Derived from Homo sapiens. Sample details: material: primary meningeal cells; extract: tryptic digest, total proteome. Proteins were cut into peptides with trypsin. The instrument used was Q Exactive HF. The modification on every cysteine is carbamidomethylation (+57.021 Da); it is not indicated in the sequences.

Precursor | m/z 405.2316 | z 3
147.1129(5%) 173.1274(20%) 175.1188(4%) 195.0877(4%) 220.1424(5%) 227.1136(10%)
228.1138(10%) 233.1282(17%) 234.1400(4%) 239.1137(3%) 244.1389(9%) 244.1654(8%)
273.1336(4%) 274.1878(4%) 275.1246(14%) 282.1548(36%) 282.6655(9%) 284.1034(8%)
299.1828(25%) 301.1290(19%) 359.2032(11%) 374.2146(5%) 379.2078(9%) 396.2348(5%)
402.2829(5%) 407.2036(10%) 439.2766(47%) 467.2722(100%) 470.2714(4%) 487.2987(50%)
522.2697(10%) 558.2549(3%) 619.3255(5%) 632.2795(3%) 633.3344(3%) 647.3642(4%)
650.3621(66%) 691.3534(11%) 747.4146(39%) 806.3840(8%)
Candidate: VPRNRIAEMK
Assignment confidence: possible
Precursor neutral mass: 1212.673 Da
Annotated peaks:
147.1129(5%)[y1] 173.1274(20%)[unknown] 175.1188(4%)[unknown] 195.0877(4%)[unknown] 220.1424(5%)[unknown] 227.1136(10%)[unknown]
228.1138(10%)[unknown] 233.1282(17%)[unknown] 234.1400(4%)[b4 2+] 239.1137(3%)[unknown] 244.1389(9%)[unknown] 244.1654(8%)[unknown]
273.1336(4%)[unknown] 274.1878(4%)[unknown] 275.1246(14%)[unknown] 282.1548(36%)[unknown] 282.6655(9%)[unknown] 284.1034(8%)[unknown]
299.1828(25%)[unknown] 301.1290(19%)[unknown] 359.2032(11%)[unknown] 374.2146(5%)[y6 2+] 379.2078(9%)[unknown] 396.2348(5%)[unknown]
402.2829(5%)[unknown] 407.2036(10%)[y3] 439.2766(47%)[a4] 467.2722(100%)[b4] 470.2714(4%)[int RIAE] 487.2987(50%)[unknown]
522.2697(10%)[unknown] 558.2549(3%)[unknown] 619.3255(5%)[unknown] 632.2795(3%)[unknown] 633.3344(3%)[unknown] 647.3642(4%)[unknown]
650.3621(66%)[unknown] 691.3534(11%)[unknown] 747.4146(39%)[y6] 806.3840(8%)[unknown]